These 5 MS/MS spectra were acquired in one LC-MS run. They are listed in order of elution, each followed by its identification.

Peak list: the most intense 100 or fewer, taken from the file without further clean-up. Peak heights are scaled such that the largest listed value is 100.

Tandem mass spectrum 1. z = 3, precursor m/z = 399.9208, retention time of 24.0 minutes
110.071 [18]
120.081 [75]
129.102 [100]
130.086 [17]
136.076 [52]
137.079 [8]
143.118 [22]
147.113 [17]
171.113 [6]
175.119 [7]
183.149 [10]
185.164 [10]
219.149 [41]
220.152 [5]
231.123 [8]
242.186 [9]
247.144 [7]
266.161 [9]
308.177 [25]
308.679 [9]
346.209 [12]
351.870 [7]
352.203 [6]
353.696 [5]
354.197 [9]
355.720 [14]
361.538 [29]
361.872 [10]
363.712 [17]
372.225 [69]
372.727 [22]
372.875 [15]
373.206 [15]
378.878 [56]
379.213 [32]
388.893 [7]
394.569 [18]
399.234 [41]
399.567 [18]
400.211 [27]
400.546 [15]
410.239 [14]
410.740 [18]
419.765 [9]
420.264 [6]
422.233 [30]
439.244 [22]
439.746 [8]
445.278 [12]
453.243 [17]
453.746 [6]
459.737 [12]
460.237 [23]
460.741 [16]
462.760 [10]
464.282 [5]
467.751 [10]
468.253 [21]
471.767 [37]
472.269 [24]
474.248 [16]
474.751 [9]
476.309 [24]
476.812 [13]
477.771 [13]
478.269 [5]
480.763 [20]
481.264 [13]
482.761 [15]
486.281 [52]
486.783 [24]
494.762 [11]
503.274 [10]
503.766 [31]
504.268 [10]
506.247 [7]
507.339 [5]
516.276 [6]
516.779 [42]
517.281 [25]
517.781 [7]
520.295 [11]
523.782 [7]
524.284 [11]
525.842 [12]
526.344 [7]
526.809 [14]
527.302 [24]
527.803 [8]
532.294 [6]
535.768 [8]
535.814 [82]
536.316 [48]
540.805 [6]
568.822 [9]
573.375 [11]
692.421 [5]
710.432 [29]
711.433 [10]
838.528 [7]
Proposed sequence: FVLKHKVAQK 99%
Organism: Homo sapiens | Residues the ladder does not order: A8-Q9
Identified fragments:
* 110.071 = immonium H
* 120.081 = immonium F
* 129.102 = y1-H2O
* 130.086 = y1-NH3
* 147.113 = y1
* 219.149 = a2
* 220.152 = a2 M+1
* 247.144 = b2
* 346.209 = y3
* 355.720 = y6 2+
* 419.765 = y7 2+
* 420.264 = y7 2+ M+1
* 445.278 = y4
* 476.309 = y8 2+
* 476.812 = y8 2+ M+1
* 507.339 = internal LKHK
* 525.842 = y9 2+
* 526.344 = y9 2+ M+1
* 573.375 = y5
* 710.432 = y6
* 711.433 = y6 M+1
* 838.528 = y7

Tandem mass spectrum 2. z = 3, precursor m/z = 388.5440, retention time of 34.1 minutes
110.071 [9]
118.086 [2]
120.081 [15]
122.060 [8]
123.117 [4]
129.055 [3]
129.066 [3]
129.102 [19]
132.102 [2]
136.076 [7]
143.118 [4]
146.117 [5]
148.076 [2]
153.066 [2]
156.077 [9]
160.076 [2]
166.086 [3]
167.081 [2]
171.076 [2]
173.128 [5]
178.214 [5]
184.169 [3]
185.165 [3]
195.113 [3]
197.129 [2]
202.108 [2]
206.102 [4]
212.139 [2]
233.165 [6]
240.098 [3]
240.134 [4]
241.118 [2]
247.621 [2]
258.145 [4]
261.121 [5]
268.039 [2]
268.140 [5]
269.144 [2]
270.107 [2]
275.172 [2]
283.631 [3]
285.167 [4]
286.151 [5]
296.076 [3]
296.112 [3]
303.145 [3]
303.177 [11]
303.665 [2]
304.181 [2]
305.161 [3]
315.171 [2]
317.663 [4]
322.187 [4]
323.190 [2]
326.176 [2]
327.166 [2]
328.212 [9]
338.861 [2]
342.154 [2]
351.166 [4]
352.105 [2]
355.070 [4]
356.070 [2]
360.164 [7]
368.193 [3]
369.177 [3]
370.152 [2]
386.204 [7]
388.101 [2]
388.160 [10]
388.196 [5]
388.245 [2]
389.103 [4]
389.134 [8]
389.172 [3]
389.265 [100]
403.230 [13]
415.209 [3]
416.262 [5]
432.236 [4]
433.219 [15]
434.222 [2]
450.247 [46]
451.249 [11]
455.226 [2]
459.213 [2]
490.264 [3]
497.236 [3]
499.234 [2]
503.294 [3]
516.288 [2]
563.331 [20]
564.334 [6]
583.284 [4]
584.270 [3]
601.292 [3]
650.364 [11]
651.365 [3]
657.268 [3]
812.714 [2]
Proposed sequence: KEQQSLQRF 99%
Organism: Homo sapiens | Residues the ladder does not order: K1-E2
Identified fragments:
* 120.081 = immonium F
* 148.076 = y1-H2O
* 166.086 = y1
* 240.134 = b2-H2O
* 241.118 = b2-NH3
* 258.145 = b2
* 305.161 = y2-NH3
* 322.187 = y2
* 323.190 = y2 M+1
* 368.193 = b3-H2O
* 369.177 = b3-NH3
* 386.204 = b3
* 432.236 = y3-H2O
* 433.219 = y3-NH3
* 434.222 = y3-NH3 M+1
* 450.247 = y3
* 451.249 = y3 M+1
* 497.236 = b4-NH3
* 563.331 = y4
* 564.334 = y4 M+1
* 583.284 = b5-H2O
* 584.270 = b5-NH3
* 601.292 = b5
* 650.364 = y5
* 651.365 = y5 M+1

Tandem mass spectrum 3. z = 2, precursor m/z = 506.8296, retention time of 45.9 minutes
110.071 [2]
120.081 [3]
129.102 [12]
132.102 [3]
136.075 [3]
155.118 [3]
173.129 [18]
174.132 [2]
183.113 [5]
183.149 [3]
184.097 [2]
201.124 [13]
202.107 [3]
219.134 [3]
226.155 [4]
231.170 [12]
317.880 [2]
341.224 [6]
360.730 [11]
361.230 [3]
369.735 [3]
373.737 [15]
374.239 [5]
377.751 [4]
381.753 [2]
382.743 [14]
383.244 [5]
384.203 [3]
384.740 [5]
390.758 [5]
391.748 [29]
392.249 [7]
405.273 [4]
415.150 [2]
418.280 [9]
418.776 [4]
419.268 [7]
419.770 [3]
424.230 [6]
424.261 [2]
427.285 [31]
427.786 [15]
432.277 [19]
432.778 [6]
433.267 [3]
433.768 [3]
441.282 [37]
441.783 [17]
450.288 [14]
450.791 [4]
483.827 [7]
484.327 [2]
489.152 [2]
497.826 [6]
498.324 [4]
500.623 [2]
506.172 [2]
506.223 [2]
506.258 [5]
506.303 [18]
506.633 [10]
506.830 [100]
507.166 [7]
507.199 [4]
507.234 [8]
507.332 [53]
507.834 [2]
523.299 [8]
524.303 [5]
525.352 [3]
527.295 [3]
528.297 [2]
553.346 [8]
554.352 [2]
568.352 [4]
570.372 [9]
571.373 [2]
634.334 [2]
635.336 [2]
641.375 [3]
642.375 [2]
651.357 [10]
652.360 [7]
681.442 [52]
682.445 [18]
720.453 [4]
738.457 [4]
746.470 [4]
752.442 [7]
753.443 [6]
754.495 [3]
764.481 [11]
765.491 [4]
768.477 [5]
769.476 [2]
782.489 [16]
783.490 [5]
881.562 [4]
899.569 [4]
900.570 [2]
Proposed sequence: LPRSVKTVL 99%
Organism: Homo sapiens | Residues the ladder does not order: P2-V5
Identified fragments:
* 132.102 = y1
* 173.129 = internal TV-CO
* 174.132 = internal TV-CO M+1
* 183.113 = internal TV-H2O
* 183.149 = a2
* 201.124 = internal TV
* 231.170 = y2
* 341.224 = b6 2+
* 382.743 = b7-H2O 2+
* 383.244 = b7-H2O 2+ M+1
* 391.748 = b7 2+
* 392.249 = b7 2+ M+1
* 432.277 = b8-H2O 2+
* 432.778 = b8-H2O 2+ M+1
* 441.282 = b8 2+
* 441.783 = b8 2+ M+1
* 450.288 = y8 2+
* 450.791 = y8 2+ M+1
* 497.826 = precursor-H2O 2+
* 498.324 = precursor-H2O 2+ M+1
* 506.830 = precursor 2+
* 525.352 = a5
* 553.346 = b5
* 554.352 = b5 M+1
* 681.442 = b6
* 682.445 = b6 M+1
* 754.495 = a7
* 764.481 = b7-H2O
* 765.491 = b7-H2O M+1
* 782.489 = b7
* 783.490 = b7 M+1
* 881.562 = b8
* 899.569 = y8
* 900.570 = y8 M+1

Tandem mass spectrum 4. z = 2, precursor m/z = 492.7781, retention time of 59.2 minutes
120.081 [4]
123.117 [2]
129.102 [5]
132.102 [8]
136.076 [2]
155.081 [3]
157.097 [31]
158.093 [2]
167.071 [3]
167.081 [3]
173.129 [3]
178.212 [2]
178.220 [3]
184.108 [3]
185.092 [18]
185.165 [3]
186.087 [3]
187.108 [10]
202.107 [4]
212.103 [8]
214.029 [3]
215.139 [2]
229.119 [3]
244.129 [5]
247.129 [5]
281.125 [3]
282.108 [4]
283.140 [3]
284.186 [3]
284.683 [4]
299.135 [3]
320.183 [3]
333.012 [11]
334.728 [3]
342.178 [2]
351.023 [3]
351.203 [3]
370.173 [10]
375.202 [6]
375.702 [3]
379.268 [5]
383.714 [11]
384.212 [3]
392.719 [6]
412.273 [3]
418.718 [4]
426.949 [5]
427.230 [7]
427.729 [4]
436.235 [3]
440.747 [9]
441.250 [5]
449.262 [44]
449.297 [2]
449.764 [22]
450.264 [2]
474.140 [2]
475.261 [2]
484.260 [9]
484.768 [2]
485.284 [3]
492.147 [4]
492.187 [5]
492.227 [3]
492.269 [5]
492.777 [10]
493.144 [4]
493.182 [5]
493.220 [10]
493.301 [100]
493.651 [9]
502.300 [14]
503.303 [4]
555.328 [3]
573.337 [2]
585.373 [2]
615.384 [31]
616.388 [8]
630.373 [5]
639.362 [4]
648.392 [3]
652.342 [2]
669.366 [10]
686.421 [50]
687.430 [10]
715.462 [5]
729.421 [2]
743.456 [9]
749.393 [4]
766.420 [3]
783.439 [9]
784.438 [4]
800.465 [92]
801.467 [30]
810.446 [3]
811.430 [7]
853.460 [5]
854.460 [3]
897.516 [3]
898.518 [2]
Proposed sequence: SPNALRVDI 99%
Organism: Homo sapiens | Residues the ladder does not order: none
Identified fragments:
* 132.102 = y1
* 157.097 = a2
* 158.093 = internal NA-CO
* 167.081 = b2-H2O
* 184.108 = internal PN-CO
* 185.092 = b2
* 186.087 = internal NA
* 212.103 = internal PN
* 229.119 = y2-H2O
* 247.129 = y2
* 281.125 = b3-H2O
* 282.108 = b3-NH3
* 283.140 = internal PNA
* 299.135 = b3
* 320.183 = b6 2+
* 342.178 = a4
* 370.173 = b4
* 418.718 = b8-NH3 2+
* 427.230 = b8 2+
* 427.729 = b8 2+ M+1
* 440.747 = y8-NH3 2+
* 441.250 = y8-NH3 2+ M+1
* 449.262 = y8 2+
* 449.764 = y8 2+ M+1
* 450.264 = y8 2+ M+2
* 484.260 = precursor-NH3 2+
* 492.777 = precursor 2+
* 502.300 = y4
* 503.303 = y4 M+1
* 615.384 = y5
* 616.388 = y5 M+1
* 639.362 = b6
* 686.421 = y6
* 687.430 = y6 M+1
* 783.439 = y7-NH3
* 784.438 = y7-NH3 M+1
* 800.465 = y7
* 801.467 = y7 M+1
* 853.460 = b8
* 854.460 = b8 M+1
* 897.516 = y8
* 898.518 = y8 M+1

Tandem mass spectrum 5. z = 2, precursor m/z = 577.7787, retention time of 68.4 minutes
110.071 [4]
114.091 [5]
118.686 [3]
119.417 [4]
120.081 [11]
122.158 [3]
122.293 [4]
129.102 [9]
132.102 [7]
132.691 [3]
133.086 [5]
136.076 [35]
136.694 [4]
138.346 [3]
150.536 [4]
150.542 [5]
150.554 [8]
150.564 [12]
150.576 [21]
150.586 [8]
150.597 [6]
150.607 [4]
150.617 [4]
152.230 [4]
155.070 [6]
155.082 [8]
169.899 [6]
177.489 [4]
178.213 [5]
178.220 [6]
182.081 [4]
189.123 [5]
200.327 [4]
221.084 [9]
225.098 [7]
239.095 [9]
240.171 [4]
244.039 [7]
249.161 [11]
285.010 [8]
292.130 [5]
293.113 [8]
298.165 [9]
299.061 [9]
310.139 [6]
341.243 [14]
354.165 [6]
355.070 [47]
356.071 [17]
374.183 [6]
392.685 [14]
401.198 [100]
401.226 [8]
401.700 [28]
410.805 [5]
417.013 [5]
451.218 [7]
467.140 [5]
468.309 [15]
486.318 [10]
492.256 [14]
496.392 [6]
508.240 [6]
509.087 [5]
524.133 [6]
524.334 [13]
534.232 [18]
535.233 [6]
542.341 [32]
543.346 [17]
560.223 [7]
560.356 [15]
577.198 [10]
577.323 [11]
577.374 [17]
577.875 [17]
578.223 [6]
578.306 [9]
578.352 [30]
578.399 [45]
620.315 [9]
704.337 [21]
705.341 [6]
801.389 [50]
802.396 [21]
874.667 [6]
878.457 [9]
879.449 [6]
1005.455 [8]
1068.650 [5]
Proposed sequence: (-17.03)-QELPGLSHQY 99%
Organism: Homo sapiens | Residues the ladder does not order: Q1-L3, S7-H8
Identified fragments:
* 110.071 = immonium H
* 136.076 = immonium Y
* 182.081 = y1
* 292.130 = y2-H2O
* 293.113 = y2-NH3
* 310.139 = y2
* 354.165 = b3
* 392.685 = y7-NH3 2+
* 401.198 = y7 2+
* 401.700 = y7 2+ M+1
* 451.218 = b4
* 492.256 = internal PGLSH
* 508.240 = b5
* 534.232 = y4
* 535.233 = y4 M+1
* 620.315 = internal PGLSHQ
* 704.337 = y6
* 705.341 = y6 M+1
* 801.389 = y7
* 802.396 = y7 M+1

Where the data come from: The sample was sourced from Homo sapiens. No enzymatic digestion preceded the measurement of these peptides. The measurements used Orbitrap Fusion Lumos as the mass spectrometer and HCD for fragmentation.